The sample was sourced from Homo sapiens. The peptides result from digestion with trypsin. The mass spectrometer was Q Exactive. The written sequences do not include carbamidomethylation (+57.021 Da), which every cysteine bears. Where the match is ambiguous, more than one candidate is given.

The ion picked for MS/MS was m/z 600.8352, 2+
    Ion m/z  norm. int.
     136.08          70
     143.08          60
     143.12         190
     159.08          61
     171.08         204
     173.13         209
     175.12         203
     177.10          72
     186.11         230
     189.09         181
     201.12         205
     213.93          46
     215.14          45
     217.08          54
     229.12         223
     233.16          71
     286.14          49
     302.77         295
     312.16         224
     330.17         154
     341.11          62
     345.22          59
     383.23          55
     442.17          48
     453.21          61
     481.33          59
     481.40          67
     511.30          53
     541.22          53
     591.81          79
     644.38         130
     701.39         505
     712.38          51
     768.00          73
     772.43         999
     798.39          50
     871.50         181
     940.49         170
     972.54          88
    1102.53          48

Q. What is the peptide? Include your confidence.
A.
* LDTVAGGLQ(deam)GLR - good, 95%

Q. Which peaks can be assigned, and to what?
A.
- y(1), 175.12
- y(3), 345.22
- y(6), 644.38
- y(7), 701.39
- y(8), 772.43
- y(9), 871.50
- y(10), 972.54
- b(2), 229.12
- b(3), 330.17
- b(3)-H2O, 312.16
- a(2), 201.12
- int DT-CO, 189.09
- int DT, 217.08

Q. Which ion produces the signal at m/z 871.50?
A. m/z 871.50 is y(9): the last 9 residues (VAGGLQGLR), charge 1+.

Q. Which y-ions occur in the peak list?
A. y1, y3, y6, y7, y8, y9 and y10.

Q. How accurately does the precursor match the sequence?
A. The theoretical value, m/z 600.8328, yields a relative error of +4.0 ppm.